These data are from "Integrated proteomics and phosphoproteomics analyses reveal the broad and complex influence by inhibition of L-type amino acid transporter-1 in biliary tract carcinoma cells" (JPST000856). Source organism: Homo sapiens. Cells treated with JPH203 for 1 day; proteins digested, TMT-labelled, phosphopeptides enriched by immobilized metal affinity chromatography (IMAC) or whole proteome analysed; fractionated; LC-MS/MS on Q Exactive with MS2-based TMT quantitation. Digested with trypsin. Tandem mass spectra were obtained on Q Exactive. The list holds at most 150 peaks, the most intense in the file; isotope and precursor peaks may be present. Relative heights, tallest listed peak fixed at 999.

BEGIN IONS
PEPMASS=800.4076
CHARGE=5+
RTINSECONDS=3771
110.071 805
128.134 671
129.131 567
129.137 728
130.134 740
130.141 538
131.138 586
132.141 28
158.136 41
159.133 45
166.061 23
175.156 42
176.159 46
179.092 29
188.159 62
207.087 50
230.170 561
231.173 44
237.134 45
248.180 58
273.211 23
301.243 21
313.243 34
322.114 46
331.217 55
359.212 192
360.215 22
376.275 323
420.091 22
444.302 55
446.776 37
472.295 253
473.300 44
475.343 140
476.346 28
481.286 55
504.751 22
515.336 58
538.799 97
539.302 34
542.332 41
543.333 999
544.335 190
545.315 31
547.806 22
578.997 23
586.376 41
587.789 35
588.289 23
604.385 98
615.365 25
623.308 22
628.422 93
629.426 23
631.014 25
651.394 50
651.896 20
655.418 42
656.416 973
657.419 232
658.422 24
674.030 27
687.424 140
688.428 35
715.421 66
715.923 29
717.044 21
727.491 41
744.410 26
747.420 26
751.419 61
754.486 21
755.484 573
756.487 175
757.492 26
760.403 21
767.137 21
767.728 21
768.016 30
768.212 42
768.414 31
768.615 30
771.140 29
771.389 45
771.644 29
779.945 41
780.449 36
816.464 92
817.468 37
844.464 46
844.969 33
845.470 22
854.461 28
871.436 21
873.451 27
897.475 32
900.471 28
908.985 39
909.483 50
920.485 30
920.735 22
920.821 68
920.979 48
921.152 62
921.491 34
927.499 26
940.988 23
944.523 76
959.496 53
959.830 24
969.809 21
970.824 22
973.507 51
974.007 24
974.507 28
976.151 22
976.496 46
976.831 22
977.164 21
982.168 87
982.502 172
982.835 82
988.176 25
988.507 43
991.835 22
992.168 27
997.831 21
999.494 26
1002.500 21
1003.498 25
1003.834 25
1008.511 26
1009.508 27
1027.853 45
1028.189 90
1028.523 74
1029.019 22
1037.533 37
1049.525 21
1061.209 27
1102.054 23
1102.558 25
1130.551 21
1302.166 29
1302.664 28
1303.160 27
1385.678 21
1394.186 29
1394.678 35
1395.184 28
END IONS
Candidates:
* (+229.16)-EIAIVHS(+79.97)DAEK(+229.16)EQEEEEQK(+229.16)QEM(+15.99)EVK(+229.16) [confident]
PTMs: a TMT 6/10/11-plex tag on the N-terminus, phosphorylation on S7, a TMT 6/10/11-plex tag on K11, a TMT 6/10/11-plex tag on K19, oxidation on M22 and a TMT 6/10/11-plex tag on K25 | Elemental formula: C156[13C]16H282N37[15N]4O62PS | Monoisotopic mass: 3997.0050 Da | Mass error: -0.9 ppm | Bond coverage: 14 of 24 | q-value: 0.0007
Peak annotations:
110.071  H immonium
128.134  reporter ion
129.131  reporter ion
129.137  reporter ion
130.134  reporter ion
130.141  reporter ion
131.138  reporter ion
132.141  reporter ion 13C
230.170  cleaved tag
231.173  cleaved tag 13C
237.134  int(VH)
331.217  a1
359.212  b1
360.215  b1 13C
376.275  y1
420.091  int(HS(+79.97)D)
444.302  a2
446.776  b6^2
472.295  b2
473.300  b2 13C
475.343  y2
476.346  y2 13C
481.286  b7-H3PO4^2
515.336  a3
538.799  b8-H3PO4^2
539.302  b8-H3PO4^2 13C
543.333  b3
544.335  b3 13C
586.376  y3-H2O
587.789  b8^2
588.289  b8^2 13C
604.385  y3
615.365  int(K(+229.16)EQ)
623.308  b9^2
628.422  a4
629.426  a4 13C
656.416  b4
657.419  b4 13C
658.422  b4 13C2
687.424  y4-CH4SO
688.428  y4-CH4SO 13C
715.421  y8-CH4SO^2
715.923  y8-CH4SO^2 13C
727.491  a5
744.410  int(EK(+229.16)EQ)
747.420  y8^2
751.419  y4
755.484  b5
756.487  b5 13C
757.492  b5 13C2
816.464  y5-CH4SO
817.468  y5-CH4SO 13C
908.985  y11-CH4SO^2
909.483  y11-CH4SO^2 13C
940.988  y11^2
944.523  y6-CH4SO